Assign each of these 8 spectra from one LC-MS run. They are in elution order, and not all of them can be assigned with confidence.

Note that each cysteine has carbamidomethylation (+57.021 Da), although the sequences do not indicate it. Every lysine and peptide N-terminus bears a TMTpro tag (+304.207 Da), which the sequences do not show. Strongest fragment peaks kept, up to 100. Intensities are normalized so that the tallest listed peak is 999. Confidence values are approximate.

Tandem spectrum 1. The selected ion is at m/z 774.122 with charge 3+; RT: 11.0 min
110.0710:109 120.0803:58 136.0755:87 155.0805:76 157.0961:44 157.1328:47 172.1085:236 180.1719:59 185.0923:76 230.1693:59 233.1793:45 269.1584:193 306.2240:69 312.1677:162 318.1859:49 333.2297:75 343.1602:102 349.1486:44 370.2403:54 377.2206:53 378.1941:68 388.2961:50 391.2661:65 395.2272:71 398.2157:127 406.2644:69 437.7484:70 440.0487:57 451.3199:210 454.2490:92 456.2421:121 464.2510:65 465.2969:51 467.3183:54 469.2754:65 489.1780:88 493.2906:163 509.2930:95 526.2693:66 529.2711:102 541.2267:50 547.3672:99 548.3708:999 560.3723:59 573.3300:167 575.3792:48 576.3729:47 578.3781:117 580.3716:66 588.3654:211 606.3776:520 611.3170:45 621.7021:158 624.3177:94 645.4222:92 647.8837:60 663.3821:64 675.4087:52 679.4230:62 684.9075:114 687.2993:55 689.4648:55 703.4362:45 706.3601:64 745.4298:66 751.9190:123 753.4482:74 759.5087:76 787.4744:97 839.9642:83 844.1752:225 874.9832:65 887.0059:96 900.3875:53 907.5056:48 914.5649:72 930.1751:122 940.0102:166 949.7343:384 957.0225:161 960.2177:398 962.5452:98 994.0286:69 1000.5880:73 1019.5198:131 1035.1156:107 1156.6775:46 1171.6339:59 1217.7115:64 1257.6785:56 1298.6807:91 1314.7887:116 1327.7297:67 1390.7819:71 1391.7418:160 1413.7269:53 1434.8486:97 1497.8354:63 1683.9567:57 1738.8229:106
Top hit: TSLPPISPGRYSPIPK as its M+2 isotope (tentative, 55%)
Marked peaks:
451.32  y1
548.37  y2
406.26  b1
493.29  b2
606.38  b3
703.44  b4
1000.59  b7
588.37  b3-H2O
465.30  a2
578.38  a3
395.23  internal SLPP
398.22  internal SPGR
136.08  Y immonium

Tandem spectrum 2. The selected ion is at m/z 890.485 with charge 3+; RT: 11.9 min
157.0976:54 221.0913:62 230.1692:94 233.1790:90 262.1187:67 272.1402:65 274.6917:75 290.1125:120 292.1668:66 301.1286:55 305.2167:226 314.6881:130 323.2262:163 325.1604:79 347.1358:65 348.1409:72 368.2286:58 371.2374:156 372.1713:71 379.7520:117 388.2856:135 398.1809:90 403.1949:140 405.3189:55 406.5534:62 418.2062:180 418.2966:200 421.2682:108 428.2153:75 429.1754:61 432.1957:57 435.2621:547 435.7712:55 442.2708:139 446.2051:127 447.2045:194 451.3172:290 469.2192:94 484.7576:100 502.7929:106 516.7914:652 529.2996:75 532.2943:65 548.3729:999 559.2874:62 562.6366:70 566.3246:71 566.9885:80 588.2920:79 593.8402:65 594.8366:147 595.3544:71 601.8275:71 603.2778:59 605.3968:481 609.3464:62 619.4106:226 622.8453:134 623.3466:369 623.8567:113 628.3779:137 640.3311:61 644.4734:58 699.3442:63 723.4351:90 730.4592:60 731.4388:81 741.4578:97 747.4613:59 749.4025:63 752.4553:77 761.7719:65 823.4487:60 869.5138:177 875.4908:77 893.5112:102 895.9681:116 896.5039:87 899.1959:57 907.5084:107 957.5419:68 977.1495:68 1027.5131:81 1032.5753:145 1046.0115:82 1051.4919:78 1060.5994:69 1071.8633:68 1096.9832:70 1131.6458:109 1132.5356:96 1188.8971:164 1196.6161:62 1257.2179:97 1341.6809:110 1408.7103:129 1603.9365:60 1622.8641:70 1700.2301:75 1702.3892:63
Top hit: HSVLQYVGGVMSVEMQAPK as its M+1 isotope (firm, 99%)
Chemical formula: C106[13C]14H196N26[15N]4O33S2 | Protein: FGGY carbohydrate kinase domain-containing protein (FGGY, Q96C11)
Marked peaks:
451.32  y1
548.37  y2
274.69  y2²⁺
619.41  y3
747.46  y4
442.27  b1
529.30  b2
628.38  b3
314.69  b3²⁺
741.46  b4
371.24  b4²⁺
869.51  b5
435.26  b5²⁺
1032.58  b6
516.79  b6²⁺
1131.65  b7
566.32  b7²⁺
594.84  b8²⁺
623.35  b9²⁺
895.97  b14²⁺
723.44  b4-H2O

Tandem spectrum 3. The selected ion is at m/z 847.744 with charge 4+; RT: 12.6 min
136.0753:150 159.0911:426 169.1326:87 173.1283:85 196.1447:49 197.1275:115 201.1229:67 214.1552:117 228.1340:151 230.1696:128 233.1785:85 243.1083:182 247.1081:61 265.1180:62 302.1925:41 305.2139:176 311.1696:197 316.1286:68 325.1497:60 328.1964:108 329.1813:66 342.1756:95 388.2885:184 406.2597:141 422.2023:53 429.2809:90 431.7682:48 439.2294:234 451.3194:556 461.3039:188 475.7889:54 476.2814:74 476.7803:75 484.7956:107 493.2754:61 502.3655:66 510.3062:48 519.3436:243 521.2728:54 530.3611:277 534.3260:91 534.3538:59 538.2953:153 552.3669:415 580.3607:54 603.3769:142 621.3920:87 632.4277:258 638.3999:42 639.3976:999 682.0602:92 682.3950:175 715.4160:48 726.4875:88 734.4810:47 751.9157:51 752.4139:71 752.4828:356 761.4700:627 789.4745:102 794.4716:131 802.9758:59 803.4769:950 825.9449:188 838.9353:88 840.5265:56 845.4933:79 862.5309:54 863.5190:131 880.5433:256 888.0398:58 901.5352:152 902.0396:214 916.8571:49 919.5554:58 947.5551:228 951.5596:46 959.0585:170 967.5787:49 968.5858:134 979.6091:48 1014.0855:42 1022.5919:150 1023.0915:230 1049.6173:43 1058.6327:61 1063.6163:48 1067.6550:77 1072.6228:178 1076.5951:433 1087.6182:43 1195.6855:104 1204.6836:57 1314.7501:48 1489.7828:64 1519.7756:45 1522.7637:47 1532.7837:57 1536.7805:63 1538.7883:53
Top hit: TILEWEPKPVNQVYTVQISTK as its M+2 isotope (good, 95%)
Chemical formula: C138[13C]21H256N30[15N]6O43 | Protein: Tissue factor (F3, P13726)
Marked peaks:
451.32  y1
552.37  y2
639.40  y3
752.48  y4
880.54  y5
979.61  y6
406.26  b1
519.34  b2
632.43  b3
761.47  b4
947.56  b5
1076.60  b6
803.48  b8²⁺
901.54  b10²⁺
1022.59  b12²⁺
534.35  y2-H2O
621.39  y3-H2O
734.48  y4-H2O
862.53  y5-H2O
863.52  y5-NH3
431.77  y5-H2O²⁺
1063.62  y7-NH3
794.47  b8-H2O²⁺
1014.09  b12-NH3²⁺
919.56  a5
169.13  internal PV-CO
173.13  internal TV-CO
197.13  internal PV
201.12  internal TV
228.13  internal QV
243.11  internal NQ
247.11  internal YT-H2O
265.12  internal YT
311.17  internal PVN
316.13  internal EW
329.18  internal TVQ
342.18  internal VNQ
439.23  internal PVNQ
502.37  internal PK-CO
530.36  internal PK
538.30  internal PVNQV
840.53  internal PKPVN
968.59  internal PKPVNQ
136.08  Y immonium
159.09  W immonium
305.21  tag ion
902.04  b10²⁺+i
1023.09  b12²⁺+i

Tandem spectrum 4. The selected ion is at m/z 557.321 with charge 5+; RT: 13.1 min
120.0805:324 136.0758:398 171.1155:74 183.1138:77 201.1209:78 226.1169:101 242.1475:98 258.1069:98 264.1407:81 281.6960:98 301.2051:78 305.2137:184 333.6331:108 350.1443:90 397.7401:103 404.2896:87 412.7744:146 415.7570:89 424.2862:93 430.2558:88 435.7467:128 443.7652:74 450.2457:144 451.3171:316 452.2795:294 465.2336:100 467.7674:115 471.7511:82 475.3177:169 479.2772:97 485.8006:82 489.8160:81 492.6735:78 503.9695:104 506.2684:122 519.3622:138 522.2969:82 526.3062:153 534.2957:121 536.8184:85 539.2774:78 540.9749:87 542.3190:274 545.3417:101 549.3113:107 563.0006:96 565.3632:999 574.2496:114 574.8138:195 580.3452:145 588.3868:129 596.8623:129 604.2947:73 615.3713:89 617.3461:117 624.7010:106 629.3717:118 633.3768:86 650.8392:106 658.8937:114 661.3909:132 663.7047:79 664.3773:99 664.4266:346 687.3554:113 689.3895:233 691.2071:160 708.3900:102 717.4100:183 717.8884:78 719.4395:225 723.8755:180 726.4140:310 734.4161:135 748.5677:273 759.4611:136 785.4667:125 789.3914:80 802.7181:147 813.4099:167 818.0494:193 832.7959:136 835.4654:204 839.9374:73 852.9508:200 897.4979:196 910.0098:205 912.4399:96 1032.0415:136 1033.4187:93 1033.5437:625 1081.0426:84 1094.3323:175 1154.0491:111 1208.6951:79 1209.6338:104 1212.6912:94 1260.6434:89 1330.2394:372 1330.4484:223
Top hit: FLPGYVGGIQEGAVTPAGVVNK as its M+1 isotope (fair, 75%)
Marked peaks:
451.32  y1
664.43  y3
658.89  y11²⁺
452.28  b1
565.36  b2
719.44  b4
1208.70  b9
536.82  y8-NH3²⁺
835.47  y14-NH3²⁺
424.29  a1
226.12  internal PAG
258.11  internal EGA
120.08  F immonium
136.08  Y immonium
305.21  tag ion

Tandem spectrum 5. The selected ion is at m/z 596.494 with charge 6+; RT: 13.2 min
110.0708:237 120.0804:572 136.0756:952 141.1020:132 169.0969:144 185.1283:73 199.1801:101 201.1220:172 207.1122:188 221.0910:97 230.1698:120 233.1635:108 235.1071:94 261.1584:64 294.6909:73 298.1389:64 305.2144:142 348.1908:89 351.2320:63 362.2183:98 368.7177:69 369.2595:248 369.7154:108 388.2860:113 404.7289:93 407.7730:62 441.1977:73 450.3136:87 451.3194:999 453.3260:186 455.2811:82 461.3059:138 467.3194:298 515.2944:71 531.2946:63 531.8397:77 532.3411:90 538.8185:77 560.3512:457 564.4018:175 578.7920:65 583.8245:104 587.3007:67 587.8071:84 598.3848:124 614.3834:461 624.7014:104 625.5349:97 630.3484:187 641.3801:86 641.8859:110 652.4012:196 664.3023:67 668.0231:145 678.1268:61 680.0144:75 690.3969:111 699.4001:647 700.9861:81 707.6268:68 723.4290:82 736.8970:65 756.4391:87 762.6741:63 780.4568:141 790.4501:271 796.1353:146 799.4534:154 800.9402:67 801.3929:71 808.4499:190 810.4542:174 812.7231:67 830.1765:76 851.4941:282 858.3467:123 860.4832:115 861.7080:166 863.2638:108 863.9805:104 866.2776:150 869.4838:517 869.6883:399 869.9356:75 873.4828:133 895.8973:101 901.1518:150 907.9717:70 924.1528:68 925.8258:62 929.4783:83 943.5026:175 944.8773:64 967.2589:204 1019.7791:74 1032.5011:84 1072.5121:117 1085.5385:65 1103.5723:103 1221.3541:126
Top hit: KPVEGYDISFLITNFHTEQMYK as its M+1 isotope (firm, 98%)
Chemical formula: C147[13C]21H257N31[15N]6O45S | Protein: Actin-related protein 2/3 complex subunit 4 (ARPC4, P59998)
Marked peaks:
451.32  y1
614.38  y2
873.48  y4
1103.57  y6
369.26  b1²⁺
467.32  b3²⁺
531.84  b4²⁺
560.35  b5²⁺
641.89  b6²⁺
699.40  b7²⁺
799.45  b9²⁺
943.50  b19³⁺
690.40  b7-H2O²⁺
790.45  b9-H2O²⁺
863.98  b10-H2O²⁺
348.19  internal ISF
110.07  H immonium
120.08  F immonium
136.08  Y immonium
305.21  tag ion
532.34  b4²⁺+i

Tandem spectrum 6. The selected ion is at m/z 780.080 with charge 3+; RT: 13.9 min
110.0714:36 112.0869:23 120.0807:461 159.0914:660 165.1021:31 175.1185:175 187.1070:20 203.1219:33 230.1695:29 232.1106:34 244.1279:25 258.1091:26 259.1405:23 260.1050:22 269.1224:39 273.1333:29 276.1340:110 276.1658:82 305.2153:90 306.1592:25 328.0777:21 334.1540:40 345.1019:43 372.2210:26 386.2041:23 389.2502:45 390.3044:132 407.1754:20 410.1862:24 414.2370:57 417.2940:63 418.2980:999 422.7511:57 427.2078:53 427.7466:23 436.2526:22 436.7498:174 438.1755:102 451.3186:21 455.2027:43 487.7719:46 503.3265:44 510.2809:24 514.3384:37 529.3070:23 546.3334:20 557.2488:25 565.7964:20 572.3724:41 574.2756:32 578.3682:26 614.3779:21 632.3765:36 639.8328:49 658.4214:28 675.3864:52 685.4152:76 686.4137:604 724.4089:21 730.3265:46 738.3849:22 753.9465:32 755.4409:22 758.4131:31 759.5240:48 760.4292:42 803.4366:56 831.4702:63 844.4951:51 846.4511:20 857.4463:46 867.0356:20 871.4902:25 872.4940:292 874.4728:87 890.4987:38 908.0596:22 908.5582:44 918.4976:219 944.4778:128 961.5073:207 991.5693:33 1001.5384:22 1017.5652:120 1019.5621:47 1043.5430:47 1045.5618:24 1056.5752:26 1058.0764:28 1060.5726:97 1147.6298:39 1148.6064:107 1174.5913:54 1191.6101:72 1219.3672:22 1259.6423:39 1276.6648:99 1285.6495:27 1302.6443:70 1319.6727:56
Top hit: IPGNWFQMVSAQER(+0.98)LTR (good, 90%)
Chemical formula: C98[13C]7H165N27[15N]2O29S | Protein: Filamin-C (FLNC, Q14315)
Marked peaks:
175.12  y1
276.17  y2
389.25  y3
546.33  y4
803.44  y6
874.47  y7
961.51  y8
1060.57  y9
1191.61  y10
1319.67  y11
418.30  b1
572.37  b3
686.41  b4
872.49  b5
1019.56  b6
1147.63  b7
259.14  y2-NH3
372.22  y3-NH3
529.31  y4-NH3
857.45  y7-NH3
944.48  y8-NH3
1043.54  y9-NH3
1174.59  y10-NH3
1302.64  y11-NH3
390.30  a1
658.42  a4
844.50  a5
991.57  a6
187.11  internal VS
232.11  internal QM-CO
258.11  internal QE
260.11  internal QM
269.12  internal PGN
276.13  internal FQ
306.16  internal WF-CO
334.15  internal WF
386.20  internal VSAQ
407.18  internal FQM
455.20  internal PGNW
730.33  internal PGNWFQ
112.09  R-NH3 immonium
120.08  F immonium
159.09  W immonium
305.22  tag ion

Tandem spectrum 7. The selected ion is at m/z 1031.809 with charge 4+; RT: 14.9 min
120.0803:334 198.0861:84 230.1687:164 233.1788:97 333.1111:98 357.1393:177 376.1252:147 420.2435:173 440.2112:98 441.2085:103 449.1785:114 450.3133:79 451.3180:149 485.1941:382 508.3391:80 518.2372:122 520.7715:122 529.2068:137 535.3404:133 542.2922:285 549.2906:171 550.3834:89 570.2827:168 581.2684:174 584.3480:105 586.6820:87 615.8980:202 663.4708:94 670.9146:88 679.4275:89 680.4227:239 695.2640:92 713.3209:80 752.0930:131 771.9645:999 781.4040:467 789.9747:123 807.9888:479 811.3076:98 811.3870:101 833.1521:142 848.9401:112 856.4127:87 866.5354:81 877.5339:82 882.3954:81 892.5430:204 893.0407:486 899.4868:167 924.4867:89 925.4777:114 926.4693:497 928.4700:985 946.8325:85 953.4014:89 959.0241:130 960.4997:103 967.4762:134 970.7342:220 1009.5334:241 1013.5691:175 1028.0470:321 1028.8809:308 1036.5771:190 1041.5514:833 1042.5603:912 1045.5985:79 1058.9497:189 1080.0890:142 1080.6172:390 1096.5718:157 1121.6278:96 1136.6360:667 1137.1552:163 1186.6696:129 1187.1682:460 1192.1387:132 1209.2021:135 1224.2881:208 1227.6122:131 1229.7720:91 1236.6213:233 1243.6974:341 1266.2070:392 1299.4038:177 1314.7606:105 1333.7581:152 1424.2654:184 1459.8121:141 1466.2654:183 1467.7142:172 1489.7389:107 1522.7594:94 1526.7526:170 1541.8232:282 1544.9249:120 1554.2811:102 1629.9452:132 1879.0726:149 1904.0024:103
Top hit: DVFDFIPGSDQLNVISCQGLAPSQGRPGLSLVK as its M+1 isotope (good, 90%)
Chemical formula: C171[13C]14H298N44[15N]4O55S | Protein: Collagen alpha-1(VI) chain (COL6A1, P12109)
Marked peaks:
451.32  y1
550.38  y2
663.47  y3
615.90  y9²⁺
771.96  y12²⁺
892.54  y15²⁺
1036.58  y17²⁺
1080.09  y18²⁺
1136.64  y19²⁺
1541.82  y27²⁺
420.24  b1
781.40  b4
928.47  b5
1041.55  b6
670.91  y10-H2O²⁺
357.14  internal PGSD
376.13  internal SCQ
485.19  internal PGSDQ
120.08  F immonium
893.04  y15²⁺+i
1042.56  b6+i

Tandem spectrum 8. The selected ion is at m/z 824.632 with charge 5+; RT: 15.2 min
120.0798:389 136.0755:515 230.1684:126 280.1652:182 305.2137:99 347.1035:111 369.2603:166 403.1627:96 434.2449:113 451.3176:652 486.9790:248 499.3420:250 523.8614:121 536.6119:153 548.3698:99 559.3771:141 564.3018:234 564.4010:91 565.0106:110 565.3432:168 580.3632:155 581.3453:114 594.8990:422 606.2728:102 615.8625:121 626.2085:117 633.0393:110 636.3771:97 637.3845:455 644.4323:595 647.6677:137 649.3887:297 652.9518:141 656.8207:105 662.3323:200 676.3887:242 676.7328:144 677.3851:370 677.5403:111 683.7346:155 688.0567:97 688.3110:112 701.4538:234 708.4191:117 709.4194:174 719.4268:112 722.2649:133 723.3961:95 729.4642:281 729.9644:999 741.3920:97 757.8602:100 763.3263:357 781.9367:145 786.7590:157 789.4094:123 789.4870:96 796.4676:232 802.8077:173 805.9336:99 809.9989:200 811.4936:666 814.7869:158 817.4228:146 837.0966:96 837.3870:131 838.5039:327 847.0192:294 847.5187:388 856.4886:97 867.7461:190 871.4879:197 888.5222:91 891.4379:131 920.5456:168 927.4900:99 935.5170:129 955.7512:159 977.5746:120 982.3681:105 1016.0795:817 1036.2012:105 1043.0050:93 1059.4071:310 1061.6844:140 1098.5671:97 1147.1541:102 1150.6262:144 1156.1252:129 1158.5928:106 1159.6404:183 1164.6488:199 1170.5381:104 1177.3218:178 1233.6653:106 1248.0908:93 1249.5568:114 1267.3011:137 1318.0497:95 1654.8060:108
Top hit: KPVIAAVNGYAFGGGCELAMMCDIIYAGEK as its M+1 isotope (firm, 99%)
Chemical formula: C165[13C]21H296N38[15N]6O51S4 | Protein: Enoyl-CoA hydratase, mitochondrial (ECHS1, P30084)
Marked peaks:
451.32  y1
580.36  y2
637.38  y3
708.42  y4
871.49  y5
369.26  b1²⁺
523.86  b4²⁺
559.38  b5²⁺
594.90  b6²⁺
644.43  b7²⁺
701.45  b8²⁺
729.96  b9²⁺
811.49  b10²⁺
847.02  b11²⁺
920.55  b12²⁺
977.57  b14²⁺
1150.63  b17²⁺
838.50  b11-NH3²⁺
1233.67  b19-H2O²⁺
347.10  internal GCE
403.16  internal CEL
120.08  F immonium
136.08  Y immonium
305.21  tag ion
709.42  y4+i
847.52  b11²⁺+i

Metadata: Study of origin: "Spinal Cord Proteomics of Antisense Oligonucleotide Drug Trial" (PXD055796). Origin (species): Homo sapiens. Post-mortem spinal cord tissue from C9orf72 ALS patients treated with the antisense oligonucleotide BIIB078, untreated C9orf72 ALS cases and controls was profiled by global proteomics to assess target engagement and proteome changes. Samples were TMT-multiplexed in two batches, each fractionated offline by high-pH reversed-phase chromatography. Sample details: run type: fraction series; material: spinal cord tissue; extract: high-pH reversed-phase peptide fraction; fraction: 25. Proteins were cut into peptides with trypsin. Fragmentation was carried out by HCD, with Orbitrap Astral as the instrument.